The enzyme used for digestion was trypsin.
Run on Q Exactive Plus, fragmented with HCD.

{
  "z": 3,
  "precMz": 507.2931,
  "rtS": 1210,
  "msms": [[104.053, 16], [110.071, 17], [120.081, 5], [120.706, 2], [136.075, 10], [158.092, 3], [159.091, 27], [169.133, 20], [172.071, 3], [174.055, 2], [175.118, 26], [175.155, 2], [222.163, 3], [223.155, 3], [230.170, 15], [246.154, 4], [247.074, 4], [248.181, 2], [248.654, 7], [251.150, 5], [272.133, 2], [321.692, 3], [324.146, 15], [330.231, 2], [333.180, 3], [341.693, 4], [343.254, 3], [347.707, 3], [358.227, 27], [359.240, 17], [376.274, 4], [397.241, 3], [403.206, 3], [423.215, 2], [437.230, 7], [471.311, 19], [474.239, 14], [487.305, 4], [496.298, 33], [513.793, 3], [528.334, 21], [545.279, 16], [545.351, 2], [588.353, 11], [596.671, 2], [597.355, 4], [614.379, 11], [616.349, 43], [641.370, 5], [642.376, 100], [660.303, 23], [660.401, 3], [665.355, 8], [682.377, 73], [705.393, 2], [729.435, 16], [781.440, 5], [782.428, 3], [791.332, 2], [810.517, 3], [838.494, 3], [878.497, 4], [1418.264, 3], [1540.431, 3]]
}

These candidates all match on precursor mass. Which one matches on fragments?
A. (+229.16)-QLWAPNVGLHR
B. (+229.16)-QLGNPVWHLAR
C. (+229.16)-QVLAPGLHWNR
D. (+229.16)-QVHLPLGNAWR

B; (+229.16)-QLGNPVWHLAR. Matched b and y ions by option: 3 for A, 14 for B, 3 for C and 2 for D.

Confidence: firm
Annotated peaks:
ion	m/z
b4	642.376
y5	682.377
y4	496.298
b1	358.227
immonium W	159.091
y1	175.118
b3	528.334
b2	471.311
immonium H	110.071
y3	359.240
cleaved tag	230.170
internal-WH	324.146
a4	614.379
y5-NH3	665.355
internal-WHL	437.230
y4²⁺	248.654
internal-HL	251.150
y6	781.440
y7	878.497
y5²⁺	341.693
y2	246.154
internal-GN	172.071
y1-NH3	158.092
y5-NH3²⁺	333.180
b6	838.494
internal-HL-CO	223.155
a1	330.231
internal-VWH	423.215
Probably mixed in: (+229.16)-LSGELMDAANNR/3 at m/z 507.26, with y3 403.206, y4 474.239, b3 487.305, y5 545.279, b4 616.349, y6 660.303, b5 729.435